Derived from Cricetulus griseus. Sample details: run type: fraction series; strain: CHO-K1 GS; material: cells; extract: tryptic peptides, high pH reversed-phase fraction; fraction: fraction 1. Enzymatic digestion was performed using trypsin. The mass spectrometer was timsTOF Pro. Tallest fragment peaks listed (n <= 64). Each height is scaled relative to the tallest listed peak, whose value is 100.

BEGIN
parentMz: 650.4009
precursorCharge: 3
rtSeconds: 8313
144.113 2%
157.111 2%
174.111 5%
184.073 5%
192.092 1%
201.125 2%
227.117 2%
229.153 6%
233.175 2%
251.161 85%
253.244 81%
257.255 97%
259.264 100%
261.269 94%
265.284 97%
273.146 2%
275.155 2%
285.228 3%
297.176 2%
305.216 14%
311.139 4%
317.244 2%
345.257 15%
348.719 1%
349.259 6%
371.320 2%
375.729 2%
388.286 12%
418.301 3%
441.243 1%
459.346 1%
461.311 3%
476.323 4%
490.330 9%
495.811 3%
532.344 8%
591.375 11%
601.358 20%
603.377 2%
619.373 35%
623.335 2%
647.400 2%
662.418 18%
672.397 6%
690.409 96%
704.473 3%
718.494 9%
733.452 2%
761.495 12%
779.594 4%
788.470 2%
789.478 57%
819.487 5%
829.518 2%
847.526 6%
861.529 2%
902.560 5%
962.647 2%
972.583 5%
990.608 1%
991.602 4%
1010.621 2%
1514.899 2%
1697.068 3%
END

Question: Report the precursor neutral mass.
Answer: By the relation M = (m/z − 1.00728) × 3, M is 1948.181 Da.

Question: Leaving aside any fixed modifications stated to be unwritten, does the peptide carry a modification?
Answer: Yes, it is modified: a TMTpro tag on the N-terminus and a TMTpro tag on K12.

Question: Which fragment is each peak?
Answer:
mz,ion
229.153,y2
847.526,y5
418.301,b1
532.344,b3
619.373,b4
690.409,b5
789.478,b6
902.560,b7
829.518,y5-H2O
1514.899,y13-NH3
601.358,b4-H2O
672.397,b5-H2O
591.375,a4
662.418,a5
305.216,tag ion

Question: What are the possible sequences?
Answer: {"[TMTpro]-LGGSAVISLEGK[TMTpro]PL": 0.99}

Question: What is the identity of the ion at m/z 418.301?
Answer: m/z 418.301 is due to b1, that is, the first residue (L), charge 1+.

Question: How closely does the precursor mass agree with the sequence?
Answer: The calculated m/z comes out at 650.4024, for an error of -2.3 ppm.